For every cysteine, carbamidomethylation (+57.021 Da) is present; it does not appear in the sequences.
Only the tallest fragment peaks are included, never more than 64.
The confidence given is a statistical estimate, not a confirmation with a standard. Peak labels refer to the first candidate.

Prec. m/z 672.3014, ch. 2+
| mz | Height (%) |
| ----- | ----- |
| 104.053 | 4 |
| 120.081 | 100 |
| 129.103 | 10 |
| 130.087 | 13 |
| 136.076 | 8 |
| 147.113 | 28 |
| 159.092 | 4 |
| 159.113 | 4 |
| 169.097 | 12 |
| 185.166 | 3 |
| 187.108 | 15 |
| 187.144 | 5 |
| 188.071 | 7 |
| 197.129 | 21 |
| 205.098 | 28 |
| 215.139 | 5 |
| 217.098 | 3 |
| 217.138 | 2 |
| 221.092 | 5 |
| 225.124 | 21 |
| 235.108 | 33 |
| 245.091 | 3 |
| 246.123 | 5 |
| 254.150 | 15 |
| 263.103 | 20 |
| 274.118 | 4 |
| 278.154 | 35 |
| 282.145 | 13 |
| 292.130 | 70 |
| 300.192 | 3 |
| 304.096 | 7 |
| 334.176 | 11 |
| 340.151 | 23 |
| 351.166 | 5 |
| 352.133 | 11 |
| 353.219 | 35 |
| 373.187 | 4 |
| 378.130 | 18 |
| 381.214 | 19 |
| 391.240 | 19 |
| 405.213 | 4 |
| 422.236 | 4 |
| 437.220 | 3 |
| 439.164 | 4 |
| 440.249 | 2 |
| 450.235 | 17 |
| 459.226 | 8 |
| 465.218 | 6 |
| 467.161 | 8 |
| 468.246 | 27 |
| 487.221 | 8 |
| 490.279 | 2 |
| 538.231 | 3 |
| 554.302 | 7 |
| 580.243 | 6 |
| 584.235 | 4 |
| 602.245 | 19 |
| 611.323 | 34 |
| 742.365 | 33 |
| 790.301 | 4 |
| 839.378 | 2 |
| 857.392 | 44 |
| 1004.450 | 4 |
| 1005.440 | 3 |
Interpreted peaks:
| m/z | ion |
|---|---|
| 147.11 | y1 |
| 278.15 | y2 |
| 391.24 | y3 |
| 554.30 | y4 |
| 611.32 | y5 |
| 742.37 | y6 |
| 857.39 | y7 |
| 225.12 | b2 |
| 340.15 | b3 |
| 487.22 | b4 |
| 602.25 | b5 |
| 790.30 | b7 |
| 129.10 | y1-H2O |
| 130.09 | y1-NH3 |
| 839.38 | y7-H2O |
| 584.24 | b5-H2O |
| 197.13 | a2 |
| 459.23 | a4 |
| 221.09 | int GY |
| 235.11 | int DF-CO |
| 263.10 | int DF |
| 304.10 | int DMG |
| 334.18 | int GYL |
| 352.13 | int MGY |
| 378.13 | int DFD |
| 465.22 | int MGYL |
| 467.16 | int DMGY |
| 104.05 | Imm-M |
| 120.08 | Imm-F |
| 136.08 | Imm-Y |
Best candidate: [-17.0265]-QLDFDMGYLMK
Estimated probability: 99%
Close rivals: n/a
Modified residues: cyclisation to pyroglutamate on the N-terminus; Elemental formula: C61H90N12O18S2; Calculated monoisotopic mass: 1342.5937 Da; Precursor mass error: -4.1 ppm; Intensity explained: 62%; Bonds covered: 9 of 10; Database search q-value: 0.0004; Protein match: Cupin type-2 domain-containing protein (SMACR_00526, A0A8S9A5J4); Position in protein: 171-181

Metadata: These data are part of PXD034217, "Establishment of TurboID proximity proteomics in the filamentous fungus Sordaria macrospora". Sample from Sordaria macrospora. Experimental condition: material: mycelium; medium: Sordaria Westergaard's medium with 50 nM biotin and 40 mg/L arginine; time: 4 days growth; treatment: biotin boost 10 µM, 30 min; extract: biotin affinity purification (Strep-Tactin). The protein sample was treated with trypsin for digestion. These spectra were measured on Q Exactive HF. Fragment m/z values are singly charged equivalents where a charge could be assigned, and as recorded otherwise.